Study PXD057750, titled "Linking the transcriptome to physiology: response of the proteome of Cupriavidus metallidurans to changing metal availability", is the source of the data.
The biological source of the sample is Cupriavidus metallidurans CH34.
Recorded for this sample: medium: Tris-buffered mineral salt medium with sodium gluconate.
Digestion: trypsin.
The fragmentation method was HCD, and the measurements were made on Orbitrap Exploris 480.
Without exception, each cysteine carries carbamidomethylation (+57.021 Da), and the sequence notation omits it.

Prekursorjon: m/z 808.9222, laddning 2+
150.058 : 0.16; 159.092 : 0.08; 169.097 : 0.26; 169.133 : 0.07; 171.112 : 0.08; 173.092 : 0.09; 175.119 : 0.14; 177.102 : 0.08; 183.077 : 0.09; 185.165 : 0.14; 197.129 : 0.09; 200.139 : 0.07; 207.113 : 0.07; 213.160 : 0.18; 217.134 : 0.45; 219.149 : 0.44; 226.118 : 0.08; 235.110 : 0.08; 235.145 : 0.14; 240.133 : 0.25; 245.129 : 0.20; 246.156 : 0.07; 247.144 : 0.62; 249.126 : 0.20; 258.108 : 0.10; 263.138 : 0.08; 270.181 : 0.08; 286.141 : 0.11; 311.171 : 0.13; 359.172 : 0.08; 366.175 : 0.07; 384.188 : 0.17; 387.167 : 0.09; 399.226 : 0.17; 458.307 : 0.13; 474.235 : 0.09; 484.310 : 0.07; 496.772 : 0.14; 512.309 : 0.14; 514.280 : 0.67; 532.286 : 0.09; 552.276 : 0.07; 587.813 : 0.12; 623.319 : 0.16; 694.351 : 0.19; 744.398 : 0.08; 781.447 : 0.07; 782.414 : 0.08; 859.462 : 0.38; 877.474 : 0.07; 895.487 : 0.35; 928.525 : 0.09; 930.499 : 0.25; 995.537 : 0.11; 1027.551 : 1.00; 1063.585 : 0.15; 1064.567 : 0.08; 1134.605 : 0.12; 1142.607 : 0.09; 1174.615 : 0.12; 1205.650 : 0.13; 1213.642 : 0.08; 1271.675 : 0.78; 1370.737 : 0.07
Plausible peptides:
* LGVELPSAGAPAAAYVM [90%]
Mods: none; Theoretical neutral mass: 1615.8280 Da; Explained intensity: 15%; Protein: Endoribonuclease L-PSP (Protein synthesis inhibitor) (Rmet_2512, Q1LKD7); Protein positions: 10-26; Protein's organism: Cupriavidus metallidurans; Stretches of unproven order: L1-G2, P6-A10, P11-A12
Assignments: y1 at 150.058; b2 at 171.112; y2 at 249.126; b3 at 270.181; b4 at 399.226; a5 at 484.310; b5 at 512.309; b10-H2O at 877.474; b10 at 895.487; b12 at 1063.585; b13 at 1134.605; b14 at 1205.650